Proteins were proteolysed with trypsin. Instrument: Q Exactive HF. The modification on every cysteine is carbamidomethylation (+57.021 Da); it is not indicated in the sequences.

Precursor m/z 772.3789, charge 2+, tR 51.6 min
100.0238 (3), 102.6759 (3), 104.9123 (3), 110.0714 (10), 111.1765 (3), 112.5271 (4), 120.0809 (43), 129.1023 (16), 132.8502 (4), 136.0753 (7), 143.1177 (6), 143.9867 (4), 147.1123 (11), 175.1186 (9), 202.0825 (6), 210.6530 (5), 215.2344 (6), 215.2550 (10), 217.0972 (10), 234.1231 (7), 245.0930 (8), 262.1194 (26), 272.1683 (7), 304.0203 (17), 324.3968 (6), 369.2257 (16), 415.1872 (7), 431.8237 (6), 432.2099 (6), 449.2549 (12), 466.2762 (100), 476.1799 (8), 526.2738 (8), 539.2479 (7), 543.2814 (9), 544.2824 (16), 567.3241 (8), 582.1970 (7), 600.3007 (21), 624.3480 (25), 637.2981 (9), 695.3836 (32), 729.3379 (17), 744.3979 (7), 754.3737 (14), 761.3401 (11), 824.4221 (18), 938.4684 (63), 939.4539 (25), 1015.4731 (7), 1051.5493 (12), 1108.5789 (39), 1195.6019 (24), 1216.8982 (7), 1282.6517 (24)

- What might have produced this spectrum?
  FNSSGINEAGTPPPR
Match confidence: high, 99%
Runners-up: none close

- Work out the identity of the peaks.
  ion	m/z
y4	466.2762
y9	938.4684
imm. F	120.0809
y11	1108.5789
y7	695.3836
b2	262.1194
y6	624.3480
y13	1282.6517
y12	1195.6019
y8	824.4221
y3	369.2257
y4-NH3	449.2549
y10	1051.5493
y1	175.1186
b5-NH3	476.1799
b2-NH3	245.0930
y5	567.3241
y10++	526.2738
a2	234.1231
y2	272.1683
internal-NS	202.0825

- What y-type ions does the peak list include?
  y1, y2, y3, y4, y5, y6, y7, y8, y9, y10, y11, y12 and y13.

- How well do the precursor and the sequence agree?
  Referenced to the computed m/z of 772.3786, the error is +0.4 ppm.